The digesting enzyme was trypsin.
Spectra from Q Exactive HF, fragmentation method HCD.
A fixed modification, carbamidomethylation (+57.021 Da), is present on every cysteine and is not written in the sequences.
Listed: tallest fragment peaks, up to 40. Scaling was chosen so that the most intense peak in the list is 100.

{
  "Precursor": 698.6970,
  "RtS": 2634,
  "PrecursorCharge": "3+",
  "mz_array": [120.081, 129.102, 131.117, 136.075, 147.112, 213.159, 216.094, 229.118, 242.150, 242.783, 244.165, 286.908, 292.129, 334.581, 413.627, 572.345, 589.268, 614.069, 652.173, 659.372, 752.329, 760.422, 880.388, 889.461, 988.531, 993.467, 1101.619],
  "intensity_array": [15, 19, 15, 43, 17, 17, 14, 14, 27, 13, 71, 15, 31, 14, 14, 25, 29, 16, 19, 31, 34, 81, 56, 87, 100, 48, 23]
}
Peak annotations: 129.102: y1-H2O, 136.075: imm Y, 147.112: y1, 213.159: internal IV, 229.118: internal VE, 242.150: b2, 244.165: y2, 292.129: internal YQ, 572.345: y5, 589.268: b5, 659.372: y6, 752.329: b6, 760.422: y7, 880.388: b7, 889.461: y8, 988.531: y9, 993.467: b8, 1101.619: y10
Candidate: LQESMYQLIVETSTNLPK - very strong
Mods: none
Chemical formula: C92H152N22O31S
Precursor error: -1.1 ppm
Observed mass: 2093.069 Da
Order not shown by the fragments: L1-Q2, E3-M5, T14-L16